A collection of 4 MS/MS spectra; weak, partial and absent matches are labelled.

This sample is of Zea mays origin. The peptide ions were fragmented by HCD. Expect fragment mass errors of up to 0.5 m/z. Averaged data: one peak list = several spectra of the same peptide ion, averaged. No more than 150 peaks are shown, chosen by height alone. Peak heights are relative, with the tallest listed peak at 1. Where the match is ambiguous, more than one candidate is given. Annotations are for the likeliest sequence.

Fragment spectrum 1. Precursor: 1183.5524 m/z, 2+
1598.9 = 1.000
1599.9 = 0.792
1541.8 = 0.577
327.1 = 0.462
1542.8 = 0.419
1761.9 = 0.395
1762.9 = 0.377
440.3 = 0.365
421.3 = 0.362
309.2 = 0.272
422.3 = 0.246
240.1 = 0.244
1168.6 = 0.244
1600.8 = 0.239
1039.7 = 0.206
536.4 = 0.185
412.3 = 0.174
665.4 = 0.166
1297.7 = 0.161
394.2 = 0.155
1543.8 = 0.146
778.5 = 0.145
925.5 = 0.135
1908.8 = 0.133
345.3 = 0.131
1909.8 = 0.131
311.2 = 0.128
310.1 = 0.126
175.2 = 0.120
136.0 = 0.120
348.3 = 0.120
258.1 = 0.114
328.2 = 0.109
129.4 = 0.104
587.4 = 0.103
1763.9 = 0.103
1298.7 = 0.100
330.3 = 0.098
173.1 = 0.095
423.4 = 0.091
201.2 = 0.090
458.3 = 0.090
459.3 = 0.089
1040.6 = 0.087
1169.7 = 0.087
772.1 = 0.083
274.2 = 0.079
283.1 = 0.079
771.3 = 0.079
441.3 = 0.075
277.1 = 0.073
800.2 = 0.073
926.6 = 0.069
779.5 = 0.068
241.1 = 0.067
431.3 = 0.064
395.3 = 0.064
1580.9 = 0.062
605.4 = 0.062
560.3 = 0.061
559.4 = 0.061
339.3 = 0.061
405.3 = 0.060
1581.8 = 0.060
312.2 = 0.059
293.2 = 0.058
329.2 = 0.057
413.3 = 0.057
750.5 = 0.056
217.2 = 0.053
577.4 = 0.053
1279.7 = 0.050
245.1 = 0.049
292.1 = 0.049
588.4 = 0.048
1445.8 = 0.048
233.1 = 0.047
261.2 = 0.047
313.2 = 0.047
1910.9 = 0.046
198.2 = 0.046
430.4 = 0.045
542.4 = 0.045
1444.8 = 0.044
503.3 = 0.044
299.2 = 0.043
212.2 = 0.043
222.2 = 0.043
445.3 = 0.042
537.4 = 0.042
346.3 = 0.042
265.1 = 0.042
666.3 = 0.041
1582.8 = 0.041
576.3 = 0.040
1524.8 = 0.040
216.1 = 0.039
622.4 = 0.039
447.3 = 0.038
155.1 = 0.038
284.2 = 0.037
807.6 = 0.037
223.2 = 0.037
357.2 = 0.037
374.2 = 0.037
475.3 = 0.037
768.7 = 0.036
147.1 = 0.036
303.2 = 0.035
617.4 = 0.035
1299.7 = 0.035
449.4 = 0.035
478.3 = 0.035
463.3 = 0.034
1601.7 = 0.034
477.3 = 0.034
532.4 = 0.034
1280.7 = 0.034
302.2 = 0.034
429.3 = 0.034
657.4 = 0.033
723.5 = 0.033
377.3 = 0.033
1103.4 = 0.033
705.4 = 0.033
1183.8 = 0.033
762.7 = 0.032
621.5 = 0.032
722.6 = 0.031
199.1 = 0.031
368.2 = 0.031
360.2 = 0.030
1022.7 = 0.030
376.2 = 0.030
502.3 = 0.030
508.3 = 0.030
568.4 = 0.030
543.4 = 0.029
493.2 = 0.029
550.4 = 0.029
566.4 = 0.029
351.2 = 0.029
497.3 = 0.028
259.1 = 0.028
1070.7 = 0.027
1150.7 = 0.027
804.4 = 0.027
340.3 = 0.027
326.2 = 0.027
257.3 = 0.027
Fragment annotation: y1 +R 175.2, y2 +V 274.2, y3 +F 421.3, y4 +D 536.4, y5 +E 665.4, y6 +L 778.5, y7 +F 925.5, y8 +N 1039.7, y9 +E 1168.6, y10 +E 1297.7, y11 +F 1444.8, y12 +P 1541.8, y13 +G 1598.9, y14 +Y 1761.9, b2 +EQ 258.1, b3 +S 345.3, b4 +L 458.3, b5 +F 605.4, y2-NH3 257.3, y8-NH3 1022.7, y9-H2O 1150.7, y10-H2O 1279.7, y12-NH3 1524.8, y13-H2O 1580.9, b2-H2O 240.1, b3-H2O 327.1, b4-H2O 440.3, b5-H2O 587.4, b6-H2O 750.5, a4 430.4, a5 577.4, y4 iso1 537.4, y5 iso1 666.3, y6 iso1 779.5, y7 iso1 926.6, y8 iso1 1040.6, y9 iso1 1169.7, y10 iso1 1298.7, y11 iso1 1445.8, y12 iso1 1542.8, y13 iso1 1599.9, y14 iso1 1762.9
Best hit: EQSLFYGPFEENFLEDFVR (near certain, 99%)
Elemental formula: C111H152N24O34

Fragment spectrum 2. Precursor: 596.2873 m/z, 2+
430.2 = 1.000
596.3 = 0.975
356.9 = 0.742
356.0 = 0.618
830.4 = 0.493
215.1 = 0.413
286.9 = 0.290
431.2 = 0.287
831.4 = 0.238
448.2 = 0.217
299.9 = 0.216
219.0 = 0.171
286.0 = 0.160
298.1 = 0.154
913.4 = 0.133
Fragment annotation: y4 430.2, y8 830.4, b2 +DV 215.1, y4 iso1 431.2, y8 iso1 831.4
Best hit: DVM[Oxidation]ANSKPGEK (very likely, 90%)
Elemental formula: C48H82N14O19S

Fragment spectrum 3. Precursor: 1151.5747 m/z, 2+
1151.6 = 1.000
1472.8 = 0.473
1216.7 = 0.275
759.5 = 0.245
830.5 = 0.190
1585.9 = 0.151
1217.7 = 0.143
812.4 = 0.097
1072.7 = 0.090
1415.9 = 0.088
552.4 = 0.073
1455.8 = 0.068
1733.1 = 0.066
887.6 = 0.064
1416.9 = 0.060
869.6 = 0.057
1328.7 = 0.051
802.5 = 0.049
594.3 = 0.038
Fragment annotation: y7 759.5, y10 +NQA 1072.7, y12 +GS 1216.7, y14 +AQ 1415.9, y15 +G 1472.8, y16 +I 1585.9, y17 +F 1733.1, b10 887.6, b7-H2O 552.4, b9-H2O 812.4, b10-H2O 869.6, a9 802.5, b9 or y8 830.5, y12 iso1 1217.7, y14 iso1 1416.9
Best hit: AAGPEGSFIGAQGSNQAGNNLTLK (very likely, 90%)
Elemental formula: C97H156N30O35

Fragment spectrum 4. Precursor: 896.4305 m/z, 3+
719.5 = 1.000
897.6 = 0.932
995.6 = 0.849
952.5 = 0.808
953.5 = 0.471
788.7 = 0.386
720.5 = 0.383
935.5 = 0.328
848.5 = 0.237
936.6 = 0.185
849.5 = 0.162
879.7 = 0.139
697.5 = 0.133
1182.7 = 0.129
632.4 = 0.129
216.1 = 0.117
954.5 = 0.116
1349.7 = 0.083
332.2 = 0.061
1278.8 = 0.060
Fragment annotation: y7 719.5, y8 +E 848.5, y9 +F 995.6, b8 952.5, y3-NH3 332.2, y12-NH3 1278.8, b8-NH3 935.5, b14-H2O++ 788.7, y7 iso1 720.5, y8 iso1 849.5, b8-NH3 iso1 936.6, b8 iso1 953.5
Best hit: AYHEQHSVPEITNSVFEPSSVMAK (toss-up, 60%)